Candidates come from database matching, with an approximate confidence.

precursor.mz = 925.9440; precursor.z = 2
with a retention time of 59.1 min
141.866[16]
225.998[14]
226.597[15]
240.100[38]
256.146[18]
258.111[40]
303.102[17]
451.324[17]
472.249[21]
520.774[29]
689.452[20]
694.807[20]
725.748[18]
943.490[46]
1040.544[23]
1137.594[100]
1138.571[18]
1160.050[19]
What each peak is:
m/z 943.49: y8
m/z 472.25: y8^2
m/z 1040.54: y9
m/z 520.77: y9^2
m/z 1137.59: y10
m/z 303.10: b2
m/z 240.10: internal EQ-18
m/z 258.11: internal EQ
Putative peptide: [+42.0106]-MEQPWPPPGPWSFPR (fairly confident)
Theoretical neutral mass: 1849.8610 Da | Precursor mass error: +6.7 ppm | Intensity explained: 64% | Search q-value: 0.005 | Protein: Hsp90 co-chaperone Cdc37-like 1 (Cdc37l1, Q9CZP7) | Position in protein: 1-15 | Protein's organism: Mus musculus | Precursor neutral mass: 1849.873 Da

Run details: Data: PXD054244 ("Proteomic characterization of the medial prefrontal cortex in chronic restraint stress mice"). The sample under study is from Mus musculus. Experimental condition: material: medial prefrontal cortex. Digest: trypsin. Recorded on Orbitrap Fusion Lumos.